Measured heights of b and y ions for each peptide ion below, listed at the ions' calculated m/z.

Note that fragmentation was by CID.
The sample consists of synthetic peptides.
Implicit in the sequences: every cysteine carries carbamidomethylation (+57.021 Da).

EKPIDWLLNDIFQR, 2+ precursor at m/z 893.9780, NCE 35
258.145=1 [b2]
303.178=5 [y2]
355.198=4 [b3]
450.246=32 [y3]
453.246=1 [y7²⁺]
468.282=5 [b4]
498.282=1 [b8²⁺]
555.303=1 [b9²⁺]
563.330=47 [y4]
583.309=23 [b5]
612.817=1 [b10²⁺]
660.341=2 [y10²⁺]
669.359=1 [b11²⁺]
678.357=21 [y5]
742.893=1 [b12²⁺]
769.388=6 [b6]
792.400=62 [y6]
806.922=1 [b13²⁺]
882.472=5 [b7]
905.484=76 [y7]
995.556=8 [b8]
1018.568=59 [y8]
1109.599=3 [b9]
1204.647=100 [y9]
1224.626=15 [b10]
1319.674=45 [y10]
1337.710=7 [b11]
1432.758=5 [y11]
1484.778=2 [b12]
1529.811=54 [y12]
1612.837=3 [b13]

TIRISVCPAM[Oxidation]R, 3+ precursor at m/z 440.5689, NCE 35
175.119=2 [y1]
186.124=1 [b3²⁺]
197.099=1 [y3²⁺]
215.139=4 [b2]
245.626=22 [y4²⁺]
286.182=2 [b5²⁺]
322.154=6 [y2]
325.641=31 [y5²⁺]
335.716=5 [b6²⁺]
371.240=2 [b3]
375.175=6 [y6²⁺]
393.191=4 [y3]
415.731=73 [b7²⁺]
418.691=11 [y7²⁺]
464.258=2 [b8²⁺]
475.233=1 [y8²⁺]
484.324=1 [b4]
490.244=100 [y4]
499.776=1 [b9²⁺]
553.284=27 [y9²⁺]
571.356=4 [b5]
573.294=1 [b10²⁺]
650.275=11 [y5]
670.425=18 [b6]
749.343=1 [y6]
830.455=7 [b7]
927.508=1 [b8]

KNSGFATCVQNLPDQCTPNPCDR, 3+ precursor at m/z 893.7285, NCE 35
267.637=1 [b5²⁺]
274.118=1 [y4²⁺]
290.146=1 [y2]
303.156=2 [b6²⁺]
330.177=1 [b3]
331.140=1 [y5²⁺]
353.680=1 [b7²⁺]
379.666=2 [y6²⁺]
387.199=1 [b4]
430.190=2 [y7²⁺]
450.177=2 [y3]
483.229=1 [b9²⁺]
510.205=2 [y8²⁺]
534.267=6 [b5]
547.229=38 [y4]
547.258=38 [b10²⁺]
574.235=4 [y9²⁺]
604.280=6 [b11²⁺]
605.304=12 [b6]
631.748=1 [y10²⁺]
660.822=55 [b12²⁺]
661.272=55 [y5]
680.274=100 [y11²⁺]
706.352=11 [b7]
709.348=2 [b13²⁺]
736.816=25 [y12²⁺]
758.325=73 [y6]
766.862=5 [b14²⁺]
793.838=15 [y13²⁺]
830.891=8 [b15²⁺]
857.867=30 [y14²⁺]
859.373=33 [y7]
866.383=11 [b8]
907.401=6 [y15²⁺]
910.906=8 [b16²⁺]
961.430=26 [b17²⁺]
965.451=13 [b9]
987.417=9 [y16²⁺]
1009.957=1 [b18²⁺]
1019.403=16 [y8]
1037.941=9 [y17²⁺]
1066.978=41 [b19²⁺]
1073.459=6 [y18²⁺]
1093.510=13 [b10]
1115.504=2 [b20²⁺]
1146.993=1 [y19²⁺]
1147.462=7 [y9]
1175.504=4 [y20²⁺]
1195.520=4 [b21²⁺]
1207.552=11 [b11]
1219.020=3 [y21²⁺]
1253.033=4 [b22²⁺]
1262.489=4 [y10]
1276.042=1 [y22²⁺]
1320.636=45 [b12]
1359.542=73 [y11]
1417.689=1 [b13]
1472.626=3 [y12]
1532.716=2 [b14]
1586.669=2 [y13]
1660.775=2 [b15]
1714.727=1 [y14]
1820.805=1 [b16]
1921.853=1 [b17]
1973.826=1 [y16]

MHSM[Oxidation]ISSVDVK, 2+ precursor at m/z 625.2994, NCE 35
246.181=15 [y2]
269.107=31 [b2]
274.158=1 [y5²⁺]
352.149=1 [b6²⁺]
356.139=3 [b3]
361.208=3 [y3]
374.216=1 [y7²⁺]
460.277=2 [y4]
491.250=1 [y9²⁺]
503.174=4 [b4]
547.309=4 [y5]
552.247=2 [b10²⁺]
559.779=21 [y10²⁺]
616.258=100 [b5]
634.341=9 [y6]
703.290=3 [b6]
747.425=5 [y7]
790.322=1 [b7]
889.391=5 [b8]
894.460=10 [y8]
981.492=56 [y9]
1004.418=34 [b9]
1103.486=7 [b10]
1118.551=2 [y10]

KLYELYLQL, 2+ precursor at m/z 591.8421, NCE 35
242.186=35 [b2]
260.160=21 [y2]
324.192=1 [b5²⁺]
373.245=20 [y3]
405.250=24 [b3]
462.265=38 [b7²⁺]
526.295=100 [b8²⁺]
534.292=29 [b4]
536.308=65 [y4]
647.376=100 [b5]
649.392=11 [y5]
778.435=9 [y6]
810.440=60 [b6]
923.524=66 [b7]
941.498=4 [y7]
1051.582=32 [b8]
1054.582=1 [y8]

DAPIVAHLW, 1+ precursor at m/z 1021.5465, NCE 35
284.124=1 [b3]
318.181=1 [y2]
397.208=1 [b4]
455.240=10 [y3]
496.277=4 [b5]
526.277=7 [y4]
567.314=7 [b6]
625.346=9 [y5]
704.373=35 [b7]
738.430=1 [y6]
817.457=100 [b8]
835.482=17 [y7]
906.520=19 [y8]

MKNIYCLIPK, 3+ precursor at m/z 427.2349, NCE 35
147.113=8 [y1]
179.128=1 [y3²⁺]
187.596=2 [b3²⁺]
235.670=5 [y4²⁺]
244.138=51 [b4²⁺]
244.166=51 [y2]
260.143=8 [b2]
315.686=23 [y5²⁺]
325.670=18 [b5²⁺]
357.250=30 [y3]
374.186=5 [b3]
397.217=33 [y6²⁺]
405.685=28 [b6²⁺]
453.760=5 [y7²⁺]
470.334=63 [y4]
487.270=12 [b4]
510.781=9 [y8²⁺]
518.770=100 [b8²⁺]
567.296=7 [b9²⁺]
574.828=75 [y9²⁺]
630.364=77 [y5]
650.333=11 [b5]
793.428=7 [y6]
810.364=6 [b6]
906.512=2 [y7]
923.448=7 [b7]
1020.555=1 [y8]
1036.532=1 [b8]

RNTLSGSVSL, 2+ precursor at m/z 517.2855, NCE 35
219.134=52 [y2]
271.151=1 [b2]
315.172=1 [b6²⁺]
318.202=5 [y3]
358.688=2 [b7²⁺]
372.199=2 [b3]
405.234=2 [y4]
408.222=17 [b8²⁺]
451.738=89 [b9²⁺]
462.256=5 [y5]
485.283=20 [b4]
549.288=11 [y6]
572.315=9 [b5]
629.337=3 [b6]
662.372=1 [y7]
716.369=12 [b7]
763.420=1 [y8]
815.437=100 [b8]
902.469=13 [b9]

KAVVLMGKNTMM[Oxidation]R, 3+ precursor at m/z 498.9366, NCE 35
175.119=11 [y1]
200.139=1 [b2]
227.101=1 [y3²⁺]
256.184=3 [b5²⁺]
299.208=2 [b3]
322.154=7 [y2]
350.215=1 [b7²⁺]
398.276=5 [b4]
414.262=2 [b8²⁺]
427.205=9 [y7²⁺]
453.195=7 [y3]
492.725=53 [y8²⁺]
511.360=7 [b5]
549.267=17 [y9²⁺]
554.242=7 [y4]
587.328=3 [b11²⁺]
598.801=12 [y10²⁺]
642.401=7 [b6]
648.335=42 [y11²⁺]
660.845=12 [b12²⁺]
668.285=14 [y5]
683.854=100 [y12²⁺]
699.422=4 [b7]
796.380=1 [y6]
827.517=3 [b8]
853.402=3 [y7]
941.560=1 [b9]
984.442=1 [y8]
1042.608=1 [b10]
1097.526=1 [y9]
1173.648=1 [b11]

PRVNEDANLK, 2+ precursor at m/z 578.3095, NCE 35
254.161=4 [b2]
260.197=10 [y2]
298.661=1 [b5²⁺]
345.177=1 [y6²⁺]
353.230=2 [b3]
356.175=10 [b6²⁺]
374.240=7 [y3]
391.693=20 [b7²⁺]
402.198=1 [y7²⁺]
445.277=67 [y4]
448.715=29 [b8²⁺]
467.272=5 [b4]
505.257=18 [b9²⁺]
529.783=7 [y9²⁺]
560.304=100 [y5]
596.315=17 [b5]
689.346=5 [y6]
711.342=88 [b6]
782.379=39 [b7]
803.389=2 [y7]
896.422=68 [b8]
902.458=9 [y8]
1009.506=61 [b9]
1058.559=1 [y9]

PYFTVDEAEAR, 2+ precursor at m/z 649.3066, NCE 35
246.156=10 [y2]
261.123=31 [b2]
288.143=1 [y5²⁺]
375.199=5 [y3]
395.190=1 [y7²⁺]
408.192=18 [b3]
445.714=1 [y8²⁺]
446.236=11 [y4]
509.239=13 [b4]
519.249=3 [y9²⁺]
575.278=21 [y5]
600.780=2 [y10²⁺]
608.308=14 [b5]
690.305=65 [y6]
723.335=13 [b6]
789.374=33 [y7]
852.377=4 [b7]
890.421=58 [y8]
923.415=3 [b8]
1037.490=100 [y9]
1052.457=9 [b9]
1123.494=2 [b10]
1200.553=8 [y10]

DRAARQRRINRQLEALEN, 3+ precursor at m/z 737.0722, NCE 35
262.103=1 [y2]
272.135=1 [b2]
343.172=1 [b3]
349.688=1 [b6²⁺]
375.187=1 [y3]
414.210=1 [b4]
427.739=2 [b7²⁺]
446.225=2 [y4]
562.331=9 [b9²⁺]
575.267=1 [y5]
600.323=3 [y10²⁺]
619.353=8 [b10²⁺]
678.373=7 [y11²⁺]
697.403=10 [b11²⁺]
698.369=100 [b6]
756.424=7 [y12²⁺]
761.433=1 [b12²⁺]
816.410=2 [y7]
817.975=1 [b13²⁺]
820.453=4 [y13²⁺]
854.470=2 [b7]
882.496=6 [b14²⁺]
898.504=3 [y14²⁺]
934.022=1 [y15²⁺]
969.541=8 [y16²⁺]
972.511=11 [y8]
974.557=2 [b16²⁺]
1010.571=1 [b8]
1039.078=1 [b17²⁺]
1047.591=1 [y17²⁺]
1086.554=1 [y9]
1123.656=1 [b9]
1199.638=1 [y10]
1237.698=1 [b10]
1355.739=1 [y11]
1511.840=1 [y12]

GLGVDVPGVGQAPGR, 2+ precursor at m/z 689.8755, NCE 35
228.134=1 [b3]
232.140=1 [y2]
327.203=3 [b4]
329.193=8 [y3]
371.204=1 [y8²⁺]
400.230=5 [y4]
419.730=2 [y9²⁺]
442.230=8 [b5]
469.264=2 [y10²⁺]
528.289=2 [y5]
541.298=41 [b6]
576.312=1 [y12²⁺]
585.310=21 [y6]
604.823=3 [y13²⁺]
638.351=1 [b7]
661.365=5 [y14²⁺]
684.379=1 [y7]
695.372=1 [b8]
741.400=2 [y8]
794.441=14 [b9]
838.453=100 [y9]
851.462=1 [b10]
937.521=8 [y10]
979.521=3 [b11]
1050.558=9 [b12]
1052.548=12 [y11]
1147.611=1 [b13]
1151.617=1 [y12]
1204.632=1 [b14]
1208.638=1 [y13]